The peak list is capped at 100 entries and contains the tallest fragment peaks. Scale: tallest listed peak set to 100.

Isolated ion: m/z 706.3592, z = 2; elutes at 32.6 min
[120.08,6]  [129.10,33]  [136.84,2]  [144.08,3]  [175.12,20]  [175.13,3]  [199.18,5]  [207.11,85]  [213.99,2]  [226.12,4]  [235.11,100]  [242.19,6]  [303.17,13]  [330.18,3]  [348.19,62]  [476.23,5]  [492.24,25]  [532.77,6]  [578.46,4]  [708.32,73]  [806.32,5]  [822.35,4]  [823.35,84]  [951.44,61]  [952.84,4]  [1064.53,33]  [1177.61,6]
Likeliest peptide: SFLLKDSETSQ(deam)R (confidence 99%)
Modified residues: deamidation on Q11 | Formula: C60H98N16O23 | Monoisotopic mass: 1410.6991 Da | Mass error: +3.4 ppm | Share of listed intensity explained: 88% | Bond coverage: 7 of 11 | Taxon: Homo sapiens | Precursor neutral mass: 1410.704 Da | Residues the ladder does not order: S1-F2, S7-E8, T9-Q11
Peak annotations: 235.11 -> b(2) | 207.11 -> a(2) | 823.35 -> y(7) | 708.32 -> y(6) | 348.19 -> b(3) | 951.44 -> y(8) | 1064.53 -> y(9) | 492.24 -> y(4) | 175.12 -> y(1) | 242.19 -> int(LK) | 120.08 -> Imm-F | 1177.61 -> y(10) | 532.77 -> y(9)(2+) | 476.23 -> y(8)(2+) | 806.32 -> y(7)-17 | 330.18 -> b(3)-18

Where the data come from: The sample was taken from Homo sapiens. Proteins were cut into peptides with trypsin. Frag. method: HCD.